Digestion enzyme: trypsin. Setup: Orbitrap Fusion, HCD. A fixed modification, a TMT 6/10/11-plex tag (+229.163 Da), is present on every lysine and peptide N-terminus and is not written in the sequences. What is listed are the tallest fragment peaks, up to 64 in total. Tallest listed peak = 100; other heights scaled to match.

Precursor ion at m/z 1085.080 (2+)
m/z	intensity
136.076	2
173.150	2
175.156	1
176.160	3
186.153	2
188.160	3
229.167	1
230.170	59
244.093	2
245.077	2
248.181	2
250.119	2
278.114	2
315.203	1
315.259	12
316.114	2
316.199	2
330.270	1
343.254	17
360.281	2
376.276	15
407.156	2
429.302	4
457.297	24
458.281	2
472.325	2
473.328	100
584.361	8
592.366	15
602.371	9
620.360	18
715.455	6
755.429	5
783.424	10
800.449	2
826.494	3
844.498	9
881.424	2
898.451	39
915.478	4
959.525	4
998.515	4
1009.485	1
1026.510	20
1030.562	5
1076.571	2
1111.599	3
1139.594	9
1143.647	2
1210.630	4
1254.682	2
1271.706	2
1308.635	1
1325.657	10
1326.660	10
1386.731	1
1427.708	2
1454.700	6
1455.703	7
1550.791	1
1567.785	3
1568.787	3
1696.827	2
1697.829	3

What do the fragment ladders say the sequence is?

For the precursor at m/z 1085.080 in charge state 2+, the neutral mass is 2168.145 Da.

In the y series, reading runs from the C-terminus and begins at water plus a proton (19.018):
y1 376.276: +357.258 = K(+229.16)
y2 473.328: +97.052 = P
y3 602.371: +129.043 = E
y4 715.455: +113.084 = L/I
y5 844.498: +129.043 = E
y6 959.525: +115.027 = D
y7 1030.562: +71.037 = A
y8 1143.647: +113.085 = L/I
y9 1271.706: +128.059 = Q
y10 1386.731: +115.025 = D
MH+ exceeds the last y ion by 782.42, corresponding to a gap of unknown composition

b series, read from the N-terminus, starting from a proton (1.007):
b1 343.254: +342.247 = L/I with the terminal +229.16
b2 457.297: +114.043 = N
b3 620.360: +163.063 = Y
b4 783.424: +163.064 = Y
b5 898.451: +115.027 = D
b6 1026.510: +128.059 = Q
b7 1139.594: +113.084 = L/I
b8 1210.630: +71.036 = A
b9 1325.657: +115.027 = D
b10 1454.700: +129.043 = E
b11 1567.785: +113.085 = L/I
b12 1696.827: +129.042 = E
Final b -> MH+ less water: 454.32 = possibly K(+229.16) + P

Match = LNYYDQLADELEPK, mass (calc.) = 2168.141 Da. These steps cannot tell L from I.

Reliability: 99%
Fragment ions: 136.076 [Y immonium] | 230.170 [intact tag] | 244.093 [int. DQ] | 245.077 [int. DE] | 250.119 [int. NY-CO] | 278.114 [int. NY] | 315.259 [a1] | 316.114 [int. ADE] | 343.254 [b1] | 376.276 [y1] | 407.156 [int. YDQ] | 429.302 [a2] | 457.297 [b2] | 473.328 [y2] | 584.361 [y3-H2O] | 592.366 [a3] | 602.371 [y3] | 620.360 [b3] | 715.455 [y4] | 755.429 [a4] | 783.424 [b4] | 826.494 [y5-H2O] | 844.498 [y5] | 881.424 [b5-NH3] | 898.451 [b5] | 959.525 [y6] | 998.515 [a6] | 1009.485 [b6-NH3] | 1026.510 [b6] | 1030.562 [y7] | 1076.571 [parent-NH3(2+)] | 1111.599 [a7] | 1139.594 [b7] | 1143.647 [y8] | 1210.630 [b8] | 1254.682 [y9-NH3] | 1271.706 [y9] | 1308.635 [b9-NH3] | 1325.657 [b9] | 1326.660 [b9+i] | 1386.731 [y10] | 1454.700 [b10] | 1455.703 [b10+i] | 1567.785 [b11] | 1568.787 [b11+i] | 1696.827 [b12] | 1697.829 [b12+i]